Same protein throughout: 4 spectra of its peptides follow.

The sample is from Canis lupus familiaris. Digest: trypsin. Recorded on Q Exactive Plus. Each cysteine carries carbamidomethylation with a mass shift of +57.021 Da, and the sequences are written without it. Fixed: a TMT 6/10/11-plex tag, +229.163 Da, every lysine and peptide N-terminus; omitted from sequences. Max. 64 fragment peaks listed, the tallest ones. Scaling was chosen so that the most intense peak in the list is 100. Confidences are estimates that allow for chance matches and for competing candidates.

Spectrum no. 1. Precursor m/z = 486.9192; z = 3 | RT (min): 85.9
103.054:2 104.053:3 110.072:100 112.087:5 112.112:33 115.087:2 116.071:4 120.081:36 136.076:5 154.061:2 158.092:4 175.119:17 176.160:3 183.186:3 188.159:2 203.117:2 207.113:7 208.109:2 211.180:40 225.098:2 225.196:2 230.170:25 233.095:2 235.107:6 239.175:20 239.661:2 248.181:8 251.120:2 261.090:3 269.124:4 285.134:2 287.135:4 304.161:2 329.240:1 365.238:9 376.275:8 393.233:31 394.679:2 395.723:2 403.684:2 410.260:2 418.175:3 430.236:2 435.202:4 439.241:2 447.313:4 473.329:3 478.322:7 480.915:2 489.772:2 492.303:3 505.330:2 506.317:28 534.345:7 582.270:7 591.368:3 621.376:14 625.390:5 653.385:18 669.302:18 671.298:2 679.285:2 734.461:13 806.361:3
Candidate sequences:
* YIFHSFMER 99%
Interpreted peaks:
- 110.07: H immonium
- 120.08: F immonium
- 393.23: b1
- 506.32: b2
- 230.17: cleaved tag
- 669.30: y5
- 653.39: b3
- 175.12: y1
- 365.24: a1
- 478.32: a2
- 207.11: int SF-CO
- 582.27: y4
- 235.11: int SF
- 112.09: R-NH3 immonium
- 625.39: a3
- 136.08: Y immonium
- 287.14: y2-NH3
- 435.20: y3
- 158.09: y1-NH3
- 418.18: y3-NH3
- 104.05: M immonium
- 261.09: int ME
- 806.36: y6
- 480.92: prec-H2O+++
- 439.24: b5++
- 225.10: int HS
- 304.16: y2
- 285.13: int FH
- 233.10: int ME-CO
- 394.68: y6-H2O++
- 430.24: b5-H2O++
- 395.72: b4++
- 403.68: y6++

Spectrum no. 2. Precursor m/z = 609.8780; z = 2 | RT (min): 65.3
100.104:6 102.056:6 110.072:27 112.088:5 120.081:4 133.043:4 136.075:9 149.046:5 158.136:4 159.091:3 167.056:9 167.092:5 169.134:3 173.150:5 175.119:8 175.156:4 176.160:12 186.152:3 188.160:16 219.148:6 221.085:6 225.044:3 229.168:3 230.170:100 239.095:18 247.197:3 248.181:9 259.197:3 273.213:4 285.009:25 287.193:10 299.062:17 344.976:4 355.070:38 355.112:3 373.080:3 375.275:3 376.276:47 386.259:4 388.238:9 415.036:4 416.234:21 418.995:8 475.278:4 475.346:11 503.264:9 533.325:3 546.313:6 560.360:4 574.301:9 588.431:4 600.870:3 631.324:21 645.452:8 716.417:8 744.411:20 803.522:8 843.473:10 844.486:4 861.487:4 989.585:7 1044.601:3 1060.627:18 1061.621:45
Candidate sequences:
* GESAGLVK 99%
Interpreted peaks:
- 230.17: cleaved tag
- 376.28: y1
- 416.23: b2
- 631.32: b5
- 744.41: b6
- 475.35: y2
- 287.19: b1
- 843.47: b7
- 388.24: a2
- 574.30: b4
- 503.26: b3
- 803.52: y6
- 645.45: y4
- 716.42: a6
- 546.31: a4
- 102.06: E immonium
- 588.43: y3
- 475.28: a3
- 259.20: a1
- 600.87: prec-H2O++

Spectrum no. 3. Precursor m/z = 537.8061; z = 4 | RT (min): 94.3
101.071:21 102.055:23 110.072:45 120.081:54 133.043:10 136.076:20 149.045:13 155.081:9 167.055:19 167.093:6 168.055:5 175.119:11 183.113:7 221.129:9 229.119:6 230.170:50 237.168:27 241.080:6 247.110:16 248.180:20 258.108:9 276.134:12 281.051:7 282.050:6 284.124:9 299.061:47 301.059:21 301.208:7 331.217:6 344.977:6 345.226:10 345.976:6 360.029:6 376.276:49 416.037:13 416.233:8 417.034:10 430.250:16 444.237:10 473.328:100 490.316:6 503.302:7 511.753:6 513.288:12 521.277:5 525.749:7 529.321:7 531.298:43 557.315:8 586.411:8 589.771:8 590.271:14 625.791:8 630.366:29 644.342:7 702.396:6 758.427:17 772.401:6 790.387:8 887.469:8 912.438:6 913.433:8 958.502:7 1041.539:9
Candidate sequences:
* AETVQEATFQVELPK 99%
Interpreted peaks:
- 473.33: y2
- 120.08: F immonium
- 230.17: cleaved tag
- 376.28: y1
- 531.30: b3
- 630.37: b4
- 237.17: y2++
- 102.06: E immonium
- 101.07: Q immonium
- 758.43: b5
- 430.25: b2
- 513.29: b3-H2O
- 1041.54: b8-H2O
- 887.47: b6
- 586.41: y3
- 301.21: b1
- 503.30: a3
- 958.50: b7
Further peaks fit a co-eluting peptide: ADLDQYELLCPDNK [z=4] - b2 416.23, y2 490.32, b3 529.32, b4 644.34, y4 702.40, b5 772.40

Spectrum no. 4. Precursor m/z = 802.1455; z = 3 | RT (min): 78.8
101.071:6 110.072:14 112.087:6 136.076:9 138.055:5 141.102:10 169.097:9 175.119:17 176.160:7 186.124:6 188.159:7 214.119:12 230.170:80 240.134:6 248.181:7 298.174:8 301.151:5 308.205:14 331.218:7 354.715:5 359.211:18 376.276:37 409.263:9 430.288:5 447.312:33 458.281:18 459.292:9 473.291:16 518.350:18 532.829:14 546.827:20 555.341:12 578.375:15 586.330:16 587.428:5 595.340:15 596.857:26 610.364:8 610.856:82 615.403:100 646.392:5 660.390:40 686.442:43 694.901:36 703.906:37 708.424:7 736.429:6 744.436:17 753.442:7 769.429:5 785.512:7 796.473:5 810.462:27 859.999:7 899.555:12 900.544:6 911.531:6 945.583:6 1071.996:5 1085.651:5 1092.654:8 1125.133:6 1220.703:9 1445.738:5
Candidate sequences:
* KTEQFQVSVNVAPAAK 99%
Interpreted peaks:
- 615.40: y4
- 610.86: b6++
- 230.17: cleaved tag
- 686.44: y5
- 660.39: b7++
- 703.91: b8++
- 376.28: y1
- 694.90: b8-H2O++
- 447.31: y2
- 810.46: b10++
- 546.83: b5++
- 518.35: y3
- 744.44: b9-H2O++
- 473.29: b4++
- 308.21: y4++
- 214.12: int VN
- 899.56: y7
- 141.10: int AP-CO
- 169.10: int AP
- 409.26: b3++
- 1220.70: b6
- 1092.65: b5
- 753.44: b9++
- 860.00: b11++
- 785.51: y6
- 101.07: Q immonium
- 186.12: int VN-CO
- 945.58: b4
- 240.13: int APA
- 1085.65: y9
- 430.29: y2-NH3
- 796.47: prec-NH3+++
- 301.15: int SVN
- 587.43: b1

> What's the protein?
Inter-alpha-trypsin inhibitor heavy chain 4 (ITIH4, A0A8C0M760).

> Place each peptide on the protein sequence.
AETVQEATFQVELPK (135-149), GESAGLVK (186-193), KTEQFQVSVNVAPAAK (198-213), YIFHSFMER (607-615).

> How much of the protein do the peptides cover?
The coverage comes to 48 of 986 residues, or 5%.